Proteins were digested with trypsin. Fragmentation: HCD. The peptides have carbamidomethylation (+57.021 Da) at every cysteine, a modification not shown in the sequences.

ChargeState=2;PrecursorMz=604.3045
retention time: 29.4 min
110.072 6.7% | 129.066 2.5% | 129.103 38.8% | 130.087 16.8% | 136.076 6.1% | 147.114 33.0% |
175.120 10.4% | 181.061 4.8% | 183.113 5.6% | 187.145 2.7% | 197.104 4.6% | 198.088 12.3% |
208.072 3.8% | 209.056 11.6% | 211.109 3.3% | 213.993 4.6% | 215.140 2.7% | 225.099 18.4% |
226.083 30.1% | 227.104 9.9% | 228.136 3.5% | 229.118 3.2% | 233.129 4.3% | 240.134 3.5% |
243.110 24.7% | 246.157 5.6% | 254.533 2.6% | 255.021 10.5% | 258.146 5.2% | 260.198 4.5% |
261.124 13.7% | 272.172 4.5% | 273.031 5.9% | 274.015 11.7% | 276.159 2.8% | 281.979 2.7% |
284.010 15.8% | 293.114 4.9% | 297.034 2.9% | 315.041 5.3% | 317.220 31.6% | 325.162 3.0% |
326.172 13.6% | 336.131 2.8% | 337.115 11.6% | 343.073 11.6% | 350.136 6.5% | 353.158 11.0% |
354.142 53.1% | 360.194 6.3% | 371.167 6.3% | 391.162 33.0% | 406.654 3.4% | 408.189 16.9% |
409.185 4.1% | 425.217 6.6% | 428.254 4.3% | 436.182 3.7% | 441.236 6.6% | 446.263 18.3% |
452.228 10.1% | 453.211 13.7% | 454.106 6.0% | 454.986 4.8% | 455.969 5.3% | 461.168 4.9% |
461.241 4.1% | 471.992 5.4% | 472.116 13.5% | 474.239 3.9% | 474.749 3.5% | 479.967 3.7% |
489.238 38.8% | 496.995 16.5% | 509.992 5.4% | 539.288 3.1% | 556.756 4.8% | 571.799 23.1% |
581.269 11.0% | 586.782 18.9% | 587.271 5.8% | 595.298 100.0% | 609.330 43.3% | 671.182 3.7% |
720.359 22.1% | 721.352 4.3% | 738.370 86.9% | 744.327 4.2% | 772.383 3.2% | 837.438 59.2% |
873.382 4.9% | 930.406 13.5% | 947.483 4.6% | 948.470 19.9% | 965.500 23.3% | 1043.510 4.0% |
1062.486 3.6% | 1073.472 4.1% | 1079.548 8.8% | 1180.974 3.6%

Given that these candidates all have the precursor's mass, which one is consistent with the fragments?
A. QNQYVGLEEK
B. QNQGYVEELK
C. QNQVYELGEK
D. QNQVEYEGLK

Candidate D: QNQVEYEGLK. Looking at matched b and y ions, we get 7 for A, 7 for B, 9 for C and 11 for D.

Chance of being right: 99%
Explained peaks: 147.114 y(1), 260.198 y(2), 317.220 y(3), 446.263 y(4), 609.330 y(5), 738.370 y(6), 837.438 y(7), 965.500 y(8), 1079.548 y(9), 243.110 b(2), 371.167 b(3), 129.103 y(1)-H2O, 130.087 y(1)-NH3, 428.254 y(4)-H2O, 720.359 y(6)-H2O, 721.352 y(6)-NH3, 947.483 y(8)-H2O, 948.470 y(8)-NH3, 225.099 b(2)-H2O, 226.083 b(2)-NH3, 353.158 b(3)-H2O, 354.142 b(3)-NH3, 452.228 b(4)-H2O, 453.211 b(4)-NH3, 581.269 b(5)-H2O, 744.327 b(6)-H2O, 873.382 b(7)-H2O, 930.406 b(8)-H2O, 595.298 parent-H2O 2+, 211.109 internal VE-H2O, 228.136 internal QV, 229.118 internal VE, 293.114 internal EY, 350.136 internal YEG, 136.076 immonium Y